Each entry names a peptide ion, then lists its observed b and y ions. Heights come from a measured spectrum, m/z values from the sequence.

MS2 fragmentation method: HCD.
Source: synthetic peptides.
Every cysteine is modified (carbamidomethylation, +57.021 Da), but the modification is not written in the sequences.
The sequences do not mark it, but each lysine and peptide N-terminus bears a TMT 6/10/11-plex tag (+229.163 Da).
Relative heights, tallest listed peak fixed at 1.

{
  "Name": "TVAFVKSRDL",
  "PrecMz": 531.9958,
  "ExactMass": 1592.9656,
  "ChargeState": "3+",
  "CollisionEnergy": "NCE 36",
  "x": [552.86,501.32,648.39,632.38,596.38,430.29,331.22,247.13,582.85,490.26,547.33,132.10,747.46,847.52,424.26,473.80,1164.69],
  "h": [1.00,0.59,0.54,0.37,0.29,0.27,0.23,0.19,0.19,0.11,0.11,0.08,0.08,0.08,0.06,0.06,0.04],
  "ion": ["b6^2","b3","b4","y9^2","b7^2","b2","b1","y2","y8^2","y4","y7^2","y1","b5","y5","y5^2","y6^2","y8"]
}

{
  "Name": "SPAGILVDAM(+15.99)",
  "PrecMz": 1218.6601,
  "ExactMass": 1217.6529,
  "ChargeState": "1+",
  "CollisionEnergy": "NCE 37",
  "x": [542.31,655.40,317.20,768.48,982.58,485.29,867.55,1053.61,166.05,237.09,414.26,352.12,451.19],
  "h": [1.00,0.97,0.62,0.62,0.36,0.25,0.18,0.05,0.04,0.03,0.03,0.02,0.01],
  "ion": ["b4","b5","b1","b6","b8","b3","b7","b9","y1","y2","b2","y3","y4"]
}

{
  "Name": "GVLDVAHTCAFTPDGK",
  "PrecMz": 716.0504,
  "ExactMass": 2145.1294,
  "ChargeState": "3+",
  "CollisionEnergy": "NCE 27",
  "x": [645.38,627.33,746.42,433.30,700.86,511.80,751.39,784.48,461.27,591.81,614.37,893.49,376.28,964.53,681.84,713.44,921.54,1124.56,1225.61,323.19,548.32,766.89,857.43],
  "h": [1.00,0.32,0.30,0.29,0.27,0.23,0.20,0.19,0.18,0.18,0.18,0.18,0.14,0.09,0.08,0.08,0.06,0.06,0.06,0.05,0.05,0.04,0.03],
  "ion": ["y4","b10^2","y5","y2","b11^2","b8^2","b12^2","b6","b7^2","b9^2","b4","y6","y1","y7","y10^2","b5","b7","y8","y9","y4^2","y3","y12^2","b14^2"]
}

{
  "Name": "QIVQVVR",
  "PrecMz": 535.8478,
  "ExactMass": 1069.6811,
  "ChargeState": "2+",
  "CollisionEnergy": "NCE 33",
  "x": [175.12,698.44,358.23,797.51,570.38,471.31,713.47,896.58,600.38,501.31,274.19,373.26,357.24],
  "h": [1.00,0.44,0.38,0.38,0.30,0.27,0.23,0.21,0.16,0.07,0.05,0.04,0.02],
  "ion": ["y1","b4","b1","b5","b3","b2","y6","b6","y5","y4","y2","y3","y6^2"]
}

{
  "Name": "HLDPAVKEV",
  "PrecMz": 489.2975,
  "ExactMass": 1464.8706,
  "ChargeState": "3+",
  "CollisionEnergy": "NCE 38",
  "x": [595.34,298.17,604.39,367.23,703.46,346.70,763.43,480.31,774.49,871.55,382.22,184.12,436.28,610.38,118.09,240.66,692.39],
  "h": [1.00,0.86,0.49,0.47,0.27,0.26,0.14,0.12,0.09,0.09,0.08,0.05,0.04,0.04,0.02,0.02,0.02],
  "ion": ["b3","b3^2","y3","b1","y4","b4^2","b5","b2","y5","y6","b5^2","b1^2","y6^2","b7^2","y1","b2^2","b4"]
}

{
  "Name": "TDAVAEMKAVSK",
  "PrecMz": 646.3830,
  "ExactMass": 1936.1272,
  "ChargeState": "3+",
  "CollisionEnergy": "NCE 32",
  "x": [446.24,746.45,561.36,562.38,633.41,463.31,652.87,688.39,737.92,816.43,376.28,661.40,803.97,616.35,517.28,710.93,331.22,495.84,687.39,625.88,947.47],
  "h": [1.00,0.91,0.75,0.53,0.52,0.51,0.46,0.45,0.39,0.39,0.37,0.37,0.31,0.30,0.29,0.29,0.28,0.23,0.22,0.12,0.09],
  "ion": ["b2","y10^2","y6^2","y3","y4","y2","b8^2","b9^2","b10^2","b6","y1","y8^2","y11^2","b4","b3","y9^2","b1","y5^2","b5","y7^2","b7"]
}

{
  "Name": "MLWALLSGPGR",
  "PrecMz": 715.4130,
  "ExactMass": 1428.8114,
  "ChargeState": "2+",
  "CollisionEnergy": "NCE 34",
  "x": [361.21,474.29,956.53,731.41,1069.62,844.50,957.58,770.45,660.37,699.41,386.21,586.33,473.25,1044.61,175.12,329.19,1101.63,1255.71],
  "h": [1.00,0.81,0.68,0.65,0.61,0.58,0.52,0.51,0.44,0.27,0.22,0.22,0.21,0.20,0.19,0.11,0.10,0.08],
  "ion": ["b1","b2","y9","b4","y10","b5","b6","y8","b3","y7","y4","y6","y5","b7","y1","y3","b8","b10"]
}